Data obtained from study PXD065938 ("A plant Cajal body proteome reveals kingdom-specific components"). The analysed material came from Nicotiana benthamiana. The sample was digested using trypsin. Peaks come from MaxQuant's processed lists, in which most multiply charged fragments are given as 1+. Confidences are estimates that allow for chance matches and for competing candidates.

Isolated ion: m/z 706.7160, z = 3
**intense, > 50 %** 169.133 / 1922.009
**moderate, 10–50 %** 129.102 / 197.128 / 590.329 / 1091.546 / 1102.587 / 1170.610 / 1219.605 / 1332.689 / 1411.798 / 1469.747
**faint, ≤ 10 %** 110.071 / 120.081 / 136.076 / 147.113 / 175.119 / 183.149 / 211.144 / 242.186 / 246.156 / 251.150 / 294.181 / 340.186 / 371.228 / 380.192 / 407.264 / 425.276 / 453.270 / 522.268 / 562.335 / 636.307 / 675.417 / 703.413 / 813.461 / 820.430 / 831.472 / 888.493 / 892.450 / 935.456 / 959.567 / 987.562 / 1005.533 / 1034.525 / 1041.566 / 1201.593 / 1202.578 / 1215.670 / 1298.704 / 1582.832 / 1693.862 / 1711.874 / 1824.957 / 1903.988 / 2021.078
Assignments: 175.119 y1; 246.156 y2; 522.268 y4; 636.307 y5; 820.430 y7; 935.456 y8; 1034.525 y9; 1091.546 y10; 1219.605 y11; 1332.689 y12; 1469.747 y13; 1582.832 y14; 1711.874 y15; 1824.957 y16; 1922.009 y17; 2021.078 y18; 197.128 b2; 294.181 b3; 407.264 b4; 1298.704 b12; 1411.798 b13; 1201.593 y11-18; 1202.578 y11-17; 1693.862 y15-18; 1903.988 y17-18; 169.133 a2; 183.149 internal-PL-28; 211.144 internal-PL; 251.150 internal-IH; 340.186 internal-PLE; 380.192 internal-EIH; 453.270 internal-PLEI; 590.329 internal-PLEIH; 703.413 internal-PLEIHI; 110.071 imm. H; 120.081 imm. F
Possible peptides: {"PVPLEIHIQGVDIANFEAR": "99%"}
Molecular formula: C96H152N26O28; Calculated monoisotopic mass: 2117.1269 Da; Cleavages seen: 17 of 18; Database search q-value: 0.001; Order not fixed by the main ion series: F16-E17